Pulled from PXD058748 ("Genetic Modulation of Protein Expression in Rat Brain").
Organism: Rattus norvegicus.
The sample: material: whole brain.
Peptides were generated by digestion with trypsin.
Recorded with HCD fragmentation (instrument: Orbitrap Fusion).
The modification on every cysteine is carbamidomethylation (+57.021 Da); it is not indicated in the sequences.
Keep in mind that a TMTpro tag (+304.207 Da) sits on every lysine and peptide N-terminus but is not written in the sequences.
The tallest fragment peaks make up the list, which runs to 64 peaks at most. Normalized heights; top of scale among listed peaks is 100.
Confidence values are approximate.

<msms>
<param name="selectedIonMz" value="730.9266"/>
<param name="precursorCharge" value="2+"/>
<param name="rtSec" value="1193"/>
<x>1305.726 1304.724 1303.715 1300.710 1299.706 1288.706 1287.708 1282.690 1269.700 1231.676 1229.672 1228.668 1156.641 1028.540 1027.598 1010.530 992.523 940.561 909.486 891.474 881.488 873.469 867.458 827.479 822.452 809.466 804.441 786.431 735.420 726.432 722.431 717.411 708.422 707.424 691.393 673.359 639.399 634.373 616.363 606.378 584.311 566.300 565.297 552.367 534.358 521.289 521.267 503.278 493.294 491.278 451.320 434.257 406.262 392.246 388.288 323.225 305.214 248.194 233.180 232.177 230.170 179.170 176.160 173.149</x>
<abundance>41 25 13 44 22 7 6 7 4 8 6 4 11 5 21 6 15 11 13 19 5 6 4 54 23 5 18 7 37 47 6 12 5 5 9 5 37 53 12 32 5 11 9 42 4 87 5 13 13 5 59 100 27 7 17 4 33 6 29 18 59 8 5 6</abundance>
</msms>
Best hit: ESITSSTK
Reliability: very strong, 99%
Chemical formula: C50[13C]14H111N11[15N]4O22
Calculated monoisotopic mass: 1459.8379 Da
Explained intensity: 65%
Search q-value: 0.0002
Organism: Rattus norvegicus
Neutral mass: 1459.839 Da
Order taken from the database: none
Assignments:
  451.320 y1
  552.367 y2
  639.399 y3
  726.432 y4
  827.479 y5
  940.561 y6
  1027.598 y7
  434.257 b1
  521.289 b2
  634.373 b3
  735.420 b4
  822.452 b5
  909.486 b6
  1010.530 b7
  534.358 y2-H2O
  708.422 y4-H2O
  809.466 y5-H2O
  503.278 b2-H2O
  616.363 b3-H2O
  717.411 b4-H2O
  804.441 b5-H2O
  891.474 b6-H2O
  992.523 b7-H2O
  406.262 a1
  493.294 a2
  606.378 a3
  707.424 a4
  881.488 a6
  305.214 tag ion